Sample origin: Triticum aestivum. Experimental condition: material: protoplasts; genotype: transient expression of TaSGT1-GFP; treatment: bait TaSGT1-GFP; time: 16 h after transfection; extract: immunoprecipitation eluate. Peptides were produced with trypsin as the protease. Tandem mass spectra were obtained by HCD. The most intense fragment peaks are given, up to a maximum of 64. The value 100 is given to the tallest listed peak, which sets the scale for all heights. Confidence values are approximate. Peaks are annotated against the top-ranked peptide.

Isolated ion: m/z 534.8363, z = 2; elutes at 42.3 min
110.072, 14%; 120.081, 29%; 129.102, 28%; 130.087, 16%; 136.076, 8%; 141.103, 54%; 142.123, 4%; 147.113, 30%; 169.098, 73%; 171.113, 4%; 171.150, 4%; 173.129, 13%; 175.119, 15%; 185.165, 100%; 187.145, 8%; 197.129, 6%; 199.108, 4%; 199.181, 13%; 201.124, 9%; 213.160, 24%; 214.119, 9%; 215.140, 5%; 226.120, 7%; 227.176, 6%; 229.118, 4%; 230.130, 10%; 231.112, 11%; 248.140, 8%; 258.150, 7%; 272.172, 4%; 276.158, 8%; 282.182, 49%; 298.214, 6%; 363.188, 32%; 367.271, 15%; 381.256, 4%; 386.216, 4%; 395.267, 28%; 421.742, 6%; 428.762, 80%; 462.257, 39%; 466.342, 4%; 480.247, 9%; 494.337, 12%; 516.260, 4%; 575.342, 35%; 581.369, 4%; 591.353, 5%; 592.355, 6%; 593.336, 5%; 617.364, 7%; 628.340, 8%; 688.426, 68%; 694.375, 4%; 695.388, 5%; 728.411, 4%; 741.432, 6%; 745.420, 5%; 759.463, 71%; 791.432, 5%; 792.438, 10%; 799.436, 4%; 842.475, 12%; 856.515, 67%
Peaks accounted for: a2 at 185.17; y8++ at 428.76; internal-PA at 169.10; y7 at 759.46; y6 at 688.43; y8 at 856.52; internal-PA-CO at 141.10; internal-PAL at 282.18; y4 at 462.26; y5 at 575.34; y3 at 363.19; y1 at 147.11; internal-PALI at 395.27; y1-H2O at 129.10; b2 at 213.16; y1-NH3 at 130.09; internal-LI-CO at 199.18; b5 at 494.34; y2 at 276.16; internal-LI at 227.18; internal-VP at 197.13; internal-ALI at 298.21; internal-PALIVS at 581.37; a5 at 466.34
Putative peptide: LVPALIVSEK (high, 99%)
Modified residues: none
Calculated mass: 1067.6590 Da
Share of listed intensity explained: 74%